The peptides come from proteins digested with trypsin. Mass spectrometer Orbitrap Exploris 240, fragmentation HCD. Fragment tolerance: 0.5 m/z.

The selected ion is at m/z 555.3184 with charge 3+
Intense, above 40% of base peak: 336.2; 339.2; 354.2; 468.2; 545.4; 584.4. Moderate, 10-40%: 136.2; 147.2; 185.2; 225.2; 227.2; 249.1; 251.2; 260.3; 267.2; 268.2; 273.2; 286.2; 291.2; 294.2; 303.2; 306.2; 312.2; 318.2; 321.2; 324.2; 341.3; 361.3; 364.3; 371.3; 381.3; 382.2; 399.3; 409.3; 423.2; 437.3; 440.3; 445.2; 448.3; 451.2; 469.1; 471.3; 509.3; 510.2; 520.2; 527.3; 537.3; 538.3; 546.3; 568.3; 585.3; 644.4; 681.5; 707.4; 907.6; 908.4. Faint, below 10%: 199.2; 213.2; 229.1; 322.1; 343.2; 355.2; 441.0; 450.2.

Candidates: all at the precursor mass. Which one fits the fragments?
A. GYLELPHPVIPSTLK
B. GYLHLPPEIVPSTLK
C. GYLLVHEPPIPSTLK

Choice B, GYLHLPPEIVPSTLK. The number of matched b and y ions is 7 for A, 12 for B and 7 for C.

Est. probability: 99%
Assignments: y1 147.2; y2 260.3; y3 361.3; y4 448.3; y5 545.4; y5^2+ 273.2; y6 644.4; b4 471.3; b5 584.4; b6 681.5; b6^2+ 341.3; b8 907.6; a3 306.2; imm. Y 136.2; y5 13C 546.3; b5 13C 585.3; b8 13C 908.4